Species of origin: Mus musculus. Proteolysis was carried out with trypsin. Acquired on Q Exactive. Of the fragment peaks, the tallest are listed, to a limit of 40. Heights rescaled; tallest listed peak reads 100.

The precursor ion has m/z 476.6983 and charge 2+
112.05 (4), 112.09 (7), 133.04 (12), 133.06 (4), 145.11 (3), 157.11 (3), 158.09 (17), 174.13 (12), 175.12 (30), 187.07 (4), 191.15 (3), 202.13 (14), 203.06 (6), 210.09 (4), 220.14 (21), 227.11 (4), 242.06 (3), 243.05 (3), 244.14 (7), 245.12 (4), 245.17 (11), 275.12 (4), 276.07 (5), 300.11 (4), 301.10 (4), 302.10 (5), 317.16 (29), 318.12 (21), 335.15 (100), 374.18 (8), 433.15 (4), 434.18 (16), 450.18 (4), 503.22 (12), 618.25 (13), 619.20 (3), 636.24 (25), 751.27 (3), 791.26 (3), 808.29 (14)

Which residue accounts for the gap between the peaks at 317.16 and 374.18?
Peak-to-peak difference 57.02; matches glycine (G), residue mass 57.02.

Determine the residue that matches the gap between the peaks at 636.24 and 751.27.
Observed difference: 115.03. Matching residue: asparagine (N) with deamidation. Residue mass: 115.03.

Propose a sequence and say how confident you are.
{"[iTRAQ4plex]-GN[Deamidated]GEDC[Carbamidomethyl]R": "99%"}

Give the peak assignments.
imm. R-NH3 112.09, imm. C(cam) 133.04, intact tag 145.11, y1-H2O 157.11, y1-NH3 158.09, a1 174.13, y1 175.12, internal-GE 187.07, b1 202.13, internal-DC[Carbamidomethyl] 276.07, internal-N[Deamidated]GE 302.10, b2 317.16, y2-NH3 318.12, y2 335.15, b3 374.18, y3-NH3 433.15, y3 450.18, b4 503.22, b5 618.25, y5 636.24, y6 751.27

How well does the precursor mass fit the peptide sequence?
Theoretical m/z 476.6992; mass error -1.8 ppm.

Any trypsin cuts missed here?
None present.

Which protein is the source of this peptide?
A-kinase anchor protein 4 (Akap4, Q60662), residues 287 to 293.

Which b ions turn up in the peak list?
b1, b2, b3, b4 and b5.